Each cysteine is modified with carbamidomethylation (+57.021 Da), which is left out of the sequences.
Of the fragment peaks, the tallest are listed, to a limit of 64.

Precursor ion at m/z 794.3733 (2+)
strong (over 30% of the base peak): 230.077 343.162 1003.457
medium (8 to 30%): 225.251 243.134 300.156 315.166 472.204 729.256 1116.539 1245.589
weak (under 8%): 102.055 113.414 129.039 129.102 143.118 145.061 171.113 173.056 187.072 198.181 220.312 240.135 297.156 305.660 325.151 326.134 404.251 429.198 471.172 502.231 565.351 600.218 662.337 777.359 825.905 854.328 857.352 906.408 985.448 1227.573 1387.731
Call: [+43.0058]-EGLELPEDEEEKK
Estimated probability: 90%
Modifications: carbamylation on the N-terminus
Molecular formula: C66H106N16O29
Theoretical neutral mass: 1586.7312 Da
Bonds covered: 9 of 12
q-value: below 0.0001
Neutral mass: 1586.732 Da
Order taken from the database: E11-K13
Peak identities:
404.25	y_3
662.34	y_5
777.36	y_6
906.41	y_7
1003.46	y_8
502.23	y_8^2
1116.54	y_9
1245.59	y_10
173.06	b_1
230.08	b_2
343.16	b_3
472.20	b_4
129.10	y_1-H2O
985.45	y_8-H2O
1227.57	y_10-H2O
325.15	b_3-H2O
145.06	a_1
315.17	a_3
143.12	internal GL-CO
171.11	internal GL
243.13	internal LE
300.16	internal GLE
471.17	internal PEDE
600.22	internal PEDEE
729.26	internal PEDEEE
102.06	imm(E)

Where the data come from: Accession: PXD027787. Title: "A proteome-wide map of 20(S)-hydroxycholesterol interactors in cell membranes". Species sampled: Mus musculus. Proteolysis: trypsin. Peptides were fragmented with HCD.